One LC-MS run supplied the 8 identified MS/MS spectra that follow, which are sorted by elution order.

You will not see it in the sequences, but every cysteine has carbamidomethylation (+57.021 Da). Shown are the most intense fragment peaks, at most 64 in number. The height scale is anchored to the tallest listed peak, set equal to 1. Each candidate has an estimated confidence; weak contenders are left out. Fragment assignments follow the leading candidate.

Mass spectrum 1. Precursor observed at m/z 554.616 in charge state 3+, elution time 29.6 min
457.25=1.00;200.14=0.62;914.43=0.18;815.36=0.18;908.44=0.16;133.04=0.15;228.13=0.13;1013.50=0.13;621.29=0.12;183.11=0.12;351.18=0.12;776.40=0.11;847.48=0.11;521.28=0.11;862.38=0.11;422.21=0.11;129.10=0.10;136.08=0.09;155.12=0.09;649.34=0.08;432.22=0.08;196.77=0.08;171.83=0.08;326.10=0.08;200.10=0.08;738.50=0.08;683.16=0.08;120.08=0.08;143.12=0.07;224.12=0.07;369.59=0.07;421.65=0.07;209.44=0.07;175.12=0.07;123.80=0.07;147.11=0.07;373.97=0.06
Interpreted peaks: 175.12 = y1, 457.25 = y4, 815.36 = y7, 914.43 = y8, 1013.50 = y9, 228.13 = b2, 649.34 = b6, 847.48 = b8, 200.14 = a2, 351.18 = VNH internal, 422.21 = VNHA internal
Candidate peptides:
  NIVNHAVVNEDPNAR | 0.90
Chemical formula: C69H112N24O24; Share of listed intensity explained: 54%; Organism: Dicentrarchus labrax; Order not shown by the fragments: N1-I2, V3-A6, N9-D11, P12-A14

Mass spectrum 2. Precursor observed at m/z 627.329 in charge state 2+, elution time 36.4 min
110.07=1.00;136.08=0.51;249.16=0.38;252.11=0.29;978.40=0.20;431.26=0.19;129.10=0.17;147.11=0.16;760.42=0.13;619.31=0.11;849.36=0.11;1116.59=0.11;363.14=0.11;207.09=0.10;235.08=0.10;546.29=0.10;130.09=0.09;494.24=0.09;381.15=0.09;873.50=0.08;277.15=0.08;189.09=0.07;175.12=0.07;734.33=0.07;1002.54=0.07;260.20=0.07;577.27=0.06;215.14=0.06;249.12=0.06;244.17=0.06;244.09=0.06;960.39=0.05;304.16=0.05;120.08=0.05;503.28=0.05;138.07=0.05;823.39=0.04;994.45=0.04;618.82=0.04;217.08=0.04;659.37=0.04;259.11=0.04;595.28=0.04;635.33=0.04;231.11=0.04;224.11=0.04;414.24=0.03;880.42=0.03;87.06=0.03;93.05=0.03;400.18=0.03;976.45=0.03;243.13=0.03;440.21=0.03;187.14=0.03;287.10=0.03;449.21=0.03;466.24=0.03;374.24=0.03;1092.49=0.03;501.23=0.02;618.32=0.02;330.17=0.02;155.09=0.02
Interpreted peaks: 147.11 = y1, 260.20 = y2, 374.24 = y3, 431.26 = y4, 546.29 = y5, 659.37 = y6, 760.42 = y7, 873.50 = y8, 1002.54 = y9, 1116.59 = y10, 252.11 = b2, 381.15 = b3, 494.24 = b4, 595.28 = b5, 823.39 = b7, 880.42 = b8, 994.45 = b9, 129.10 = y1-H2O, 130.09 = y1-NH3, 414.24 = y4-NH3, 235.08 = b2-NH3, 363.14 = b3-H2O, 577.27 = b5-H2O, 976.45 = b9-H2O, 224.11 = a2, 466.24 = a4, 618.32 = parent-H2O²⁺, 618.82 = parent-NH3²⁺, 187.14 = IT-CO internal, 215.14 = IT internal, 243.13 = EI internal, 244.09 = NE internal, 287.10 = DGN internal, 330.17 = TID internal, 400.18 = IDGN internal, 87.06 = Imm-N, 110.07 = Imm-H
Candidate peptides:
  HNEITIDGNLK | 0.99
Chemical formula: C53H88N16O19; Share of listed intensity explained: 60%; Organism: Dicentrarchus labrax; Order not shown by the fragments: none

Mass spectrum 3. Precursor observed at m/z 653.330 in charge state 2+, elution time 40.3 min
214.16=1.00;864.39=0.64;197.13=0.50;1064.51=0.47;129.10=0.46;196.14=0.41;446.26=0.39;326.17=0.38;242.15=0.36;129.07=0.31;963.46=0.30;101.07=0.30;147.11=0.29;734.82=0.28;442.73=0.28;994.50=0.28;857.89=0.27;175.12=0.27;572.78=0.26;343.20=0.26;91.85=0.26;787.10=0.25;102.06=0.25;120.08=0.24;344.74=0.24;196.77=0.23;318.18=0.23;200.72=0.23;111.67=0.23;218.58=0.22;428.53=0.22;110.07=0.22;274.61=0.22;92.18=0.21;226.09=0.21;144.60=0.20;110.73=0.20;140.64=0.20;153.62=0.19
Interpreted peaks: 147.11 = y1, 446.26 = y4, 864.39 = y8, 963.46 = y9, 1064.51 = y10, 242.15 = b2, 343.20 = b3, 129.10 = y1-H2O, 326.17 = b3-NH3, 101.07 = a1, 214.16 = a2, 102.06 = Imm-E
Candidate peptides:
  QITVSTDDAEVK | 0.90
Chemical formula: C54H92N14O23; Share of listed intensity explained: 43%; Organism: Dicentrarchus labrax; Order not shown by the fragments: Q1-I2, S5-D8, A9-V11

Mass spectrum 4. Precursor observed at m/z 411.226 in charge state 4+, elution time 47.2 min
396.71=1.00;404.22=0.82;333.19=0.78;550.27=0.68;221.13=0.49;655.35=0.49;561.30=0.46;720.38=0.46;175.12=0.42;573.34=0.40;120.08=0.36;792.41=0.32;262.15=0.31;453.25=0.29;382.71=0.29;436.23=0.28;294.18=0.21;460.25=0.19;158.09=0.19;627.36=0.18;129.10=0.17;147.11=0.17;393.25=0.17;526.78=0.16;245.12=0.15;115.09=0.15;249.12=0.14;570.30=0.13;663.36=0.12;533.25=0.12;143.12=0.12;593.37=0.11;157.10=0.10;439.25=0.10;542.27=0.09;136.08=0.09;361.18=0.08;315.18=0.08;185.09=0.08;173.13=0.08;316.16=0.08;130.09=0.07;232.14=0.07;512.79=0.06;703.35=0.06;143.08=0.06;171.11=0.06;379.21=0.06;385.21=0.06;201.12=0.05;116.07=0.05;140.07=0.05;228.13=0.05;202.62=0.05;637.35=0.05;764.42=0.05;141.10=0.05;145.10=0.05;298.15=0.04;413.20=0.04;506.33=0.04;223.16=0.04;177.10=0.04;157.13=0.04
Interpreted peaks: 175.12 = y1, 262.15 = y2, 333.19 = y3, 404.22 = y4, 202.62 = y4²⁺, 542.27 = b5, 655.35 = b6, 792.41 = b7, 396.71 = b7²⁺, 453.25 = b8²⁺, 526.78 = b9²⁺, 570.30 = b10²⁺, 158.09 = y1-NH3, 245.12 = y2-NH3, 315.18 = y3-H2O, 316.16 = y3-NH3, 561.30 = b10-H2O²⁺, 627.36 = a6, 764.42 = a7, 115.09 = AA-CO internal, 143.08 = AA internal, 143.12 = GI-CO internal, 171.11 = GI internal, 436.23 = QGIH internal, 120.08 = Imm-F
Candidate peptides:
  AREQGIHIFSVAASR | 0.99
Chemical formula: C71H116N24O21; Share of listed intensity explained: 57%; Organism: Dicentrarchus labrax; Order not shown by the fragments: A1-G5

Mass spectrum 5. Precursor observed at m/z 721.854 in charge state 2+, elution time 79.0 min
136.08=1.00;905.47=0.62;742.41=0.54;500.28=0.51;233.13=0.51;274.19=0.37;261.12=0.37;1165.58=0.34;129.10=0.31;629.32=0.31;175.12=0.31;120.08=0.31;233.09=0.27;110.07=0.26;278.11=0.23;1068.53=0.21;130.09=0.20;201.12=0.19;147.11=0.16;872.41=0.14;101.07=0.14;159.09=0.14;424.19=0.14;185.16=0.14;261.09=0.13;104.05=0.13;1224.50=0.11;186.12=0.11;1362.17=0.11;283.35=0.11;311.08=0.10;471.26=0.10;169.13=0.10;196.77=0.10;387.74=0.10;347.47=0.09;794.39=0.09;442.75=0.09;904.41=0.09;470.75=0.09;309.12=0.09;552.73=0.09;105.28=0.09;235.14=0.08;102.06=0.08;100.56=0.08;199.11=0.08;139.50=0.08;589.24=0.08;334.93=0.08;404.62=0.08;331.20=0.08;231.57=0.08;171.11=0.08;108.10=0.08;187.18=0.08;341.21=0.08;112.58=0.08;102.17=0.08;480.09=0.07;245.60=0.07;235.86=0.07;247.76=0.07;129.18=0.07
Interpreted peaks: 175.12 = y1, 274.19 = y2, 500.28 = y4, 629.32 = y5, 742.41 = y6, 905.47 = y7, 1068.53 = y8, 1165.58 = y9, 278.11 = b2, 261.09 = b2-NH3, 233.13 = PY-CO internal, 261.12 = PY internal, 424.19 = PYY internal, 102.06 = Imm-E, 136.08 = Imm-Y
Candidate peptides:
  YNPYYLEPEVR | 0.99
Chemical formula: C68H95N15O20; Share of listed intensity explained: 50%; Organism: Dicentrarchus labrax; Order not shown by the fragments: Y1-N2, P8-E9

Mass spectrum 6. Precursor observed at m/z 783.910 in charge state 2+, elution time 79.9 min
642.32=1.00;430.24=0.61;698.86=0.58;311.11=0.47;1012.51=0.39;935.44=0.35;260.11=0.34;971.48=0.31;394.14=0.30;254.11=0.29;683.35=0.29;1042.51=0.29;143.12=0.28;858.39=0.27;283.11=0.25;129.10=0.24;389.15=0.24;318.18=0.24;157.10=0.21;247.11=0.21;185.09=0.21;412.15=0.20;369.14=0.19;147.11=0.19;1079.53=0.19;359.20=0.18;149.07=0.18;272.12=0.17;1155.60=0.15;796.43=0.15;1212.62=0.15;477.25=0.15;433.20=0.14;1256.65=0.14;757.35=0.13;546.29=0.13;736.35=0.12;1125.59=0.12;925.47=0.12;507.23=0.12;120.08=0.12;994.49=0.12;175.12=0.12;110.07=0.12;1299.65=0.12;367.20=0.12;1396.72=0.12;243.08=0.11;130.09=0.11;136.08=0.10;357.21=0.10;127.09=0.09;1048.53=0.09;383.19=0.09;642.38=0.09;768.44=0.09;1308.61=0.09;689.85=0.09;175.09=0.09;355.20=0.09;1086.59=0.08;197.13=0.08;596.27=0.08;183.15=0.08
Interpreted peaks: 147.11 = y1, 318.18 = y3, 433.20 = y4, 546.29 = y5, 683.35 = y6, 796.43 = y7, 925.47 = y8, 1012.51 = y9, 1125.59 = y10, 1212.62 = y11, 1299.65 = y12, 1396.72 = y13, 698.86 = y13²⁺, 355.20 = b4, 129.10 = y1-H2O, 130.09 = y1-NH3, 994.49 = y9-H2O, 689.85 = y13-H2O²⁺, 143.12 = a2, 254.11 = PSS-H2O internal, 272.12 = PSS internal, 110.07 = Imm-H
Candidate peptides:
  GLPSSLSELHLDGNK | 0.99
Chemical formula: C67H111N19O24; Share of listed intensity explained: 33%; Organism: Dicentrarchus labrax; Order not shown by the fragments: G1-L2, G13-N14
Likely also present: MQEMIAQMQAQMK/2 at m/z 784.36, with 260.11 = b2, 389.15 = b3, 477.25 = y4, 736.35 = y6, 935.44 = y8, 1048.53 = y9, 1308.61 = y11

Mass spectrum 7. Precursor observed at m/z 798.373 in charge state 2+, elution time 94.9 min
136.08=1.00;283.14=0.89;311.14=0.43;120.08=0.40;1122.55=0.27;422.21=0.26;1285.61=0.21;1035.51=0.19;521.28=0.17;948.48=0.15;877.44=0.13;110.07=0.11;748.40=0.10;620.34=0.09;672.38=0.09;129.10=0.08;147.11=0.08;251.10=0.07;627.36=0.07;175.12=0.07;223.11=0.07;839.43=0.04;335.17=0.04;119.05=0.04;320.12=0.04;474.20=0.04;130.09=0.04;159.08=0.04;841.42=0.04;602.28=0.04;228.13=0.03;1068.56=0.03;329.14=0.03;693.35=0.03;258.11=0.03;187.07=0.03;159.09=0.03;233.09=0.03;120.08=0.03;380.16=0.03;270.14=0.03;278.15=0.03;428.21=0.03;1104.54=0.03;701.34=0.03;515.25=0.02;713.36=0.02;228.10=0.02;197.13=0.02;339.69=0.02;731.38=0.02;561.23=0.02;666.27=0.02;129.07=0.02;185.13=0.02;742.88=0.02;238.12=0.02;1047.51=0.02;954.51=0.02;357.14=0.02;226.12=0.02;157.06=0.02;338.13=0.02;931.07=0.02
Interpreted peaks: 147.11 = y1, 278.15 = y2, 335.17 = y3, 422.21 = y4, 521.28 = y5, 620.34 = y6, 748.40 = y7, 877.44 = y8, 948.48 = y9, 1035.51 = y10, 1122.55 = y11, 1285.61 = y12, 311.14 = b2, 474.20 = b3, 561.23 = b4, 129.10 = y1-H2O, 130.09 = y1-NH3, 731.38 = y7-NH3, 1104.54 = y11-H2O, 283.14 = a2, 159.08 = SA internal, 223.11 = YS-CO internal, 228.13 = QV internal, 233.09 = YS-H2O internal, 251.10 = YS internal, 258.11 = EQ internal, 320.12 = YSS-H2O internal, 329.14 = AEQ internal, 338.13 = YSS internal, 428.21 = AEQV internal, 120.08 = Imm-F, 136.08 = Imm-Y
Candidate peptides:
  YFYSSAEQVVSGMK | 0.99
Chemical formula: C72H106N16O23S; Share of listed intensity explained: 83%; Organism: Dicentrarchus labrax; Order not shown by the fragments: Y1-F2

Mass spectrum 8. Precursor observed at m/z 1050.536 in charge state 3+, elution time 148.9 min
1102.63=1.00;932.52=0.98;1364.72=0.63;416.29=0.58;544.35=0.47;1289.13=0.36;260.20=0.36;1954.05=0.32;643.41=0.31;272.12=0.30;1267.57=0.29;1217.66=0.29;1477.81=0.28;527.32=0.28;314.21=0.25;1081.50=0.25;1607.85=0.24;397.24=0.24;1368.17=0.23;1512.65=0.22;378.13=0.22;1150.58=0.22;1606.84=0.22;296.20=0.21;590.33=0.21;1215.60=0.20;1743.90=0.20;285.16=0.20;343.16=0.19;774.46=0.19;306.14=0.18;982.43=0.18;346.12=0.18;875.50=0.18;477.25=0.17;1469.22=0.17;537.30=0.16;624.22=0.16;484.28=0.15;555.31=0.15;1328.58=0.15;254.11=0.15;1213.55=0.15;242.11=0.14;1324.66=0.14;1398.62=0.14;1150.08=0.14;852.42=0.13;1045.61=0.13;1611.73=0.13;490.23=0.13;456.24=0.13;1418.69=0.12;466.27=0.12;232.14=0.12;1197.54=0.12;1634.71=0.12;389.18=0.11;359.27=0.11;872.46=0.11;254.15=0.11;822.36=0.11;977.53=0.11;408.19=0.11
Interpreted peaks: 260.20 = y2, 359.27 = y3, 416.29 = y4, 544.35 = y5, 643.41 = y6, 774.46 = y7, 875.50 = y8, 932.52 = y9, 1045.61 = y10, 1102.63 = y11, 1217.66 = y12, 1364.72 = y13, 1477.81 = y14, 1606.84 = y15, 1743.90 = y16, 872.46 = y16²⁺, 1954.05 = y18, 977.53 = y18²⁺, 1150.08 = y21²⁺, 1215.60 = y22²⁺, 1289.13 = y23²⁺, 1324.66 = y24²⁺, 1368.17 = y25²⁺, 1418.69 = y26²⁺, 1469.22 = y27²⁺, 314.21 = b3, 527.32 = y5-NH3, 296.20 = b3-H2O, 397.24 = b4-H2O, 484.28 = b5-H2O, 555.31 = b6-H2O, 285.16 = VQG internal, 306.14 = SAF internal, 343.16 = DGIG internal, 346.12 = CNA internal, 389.18 = GTMV internal, 477.25 = PIHE internal, 590.33 = PIHEI internal, 1150.58 = y21²⁺ 13C, 1607.85 = y15 13C
Candidate peptides:
  LVTTSAFMCNAPIHEIFDGIGTMVQGVLK | 0.99
Chemical formula: C140H225N35O41S3; Share of listed intensity explained: 74%; Organism: Dicentrarchus labrax; Order not shown by the fragments: L1-V2, C9-A11, P12-I13, L28-K29

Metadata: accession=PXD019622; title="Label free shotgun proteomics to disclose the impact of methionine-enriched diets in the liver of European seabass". The origin of the sample is Dicentrarchus labrax. Digestion of the proteins employed trypsin. MS/MS acquired on Q Exactive.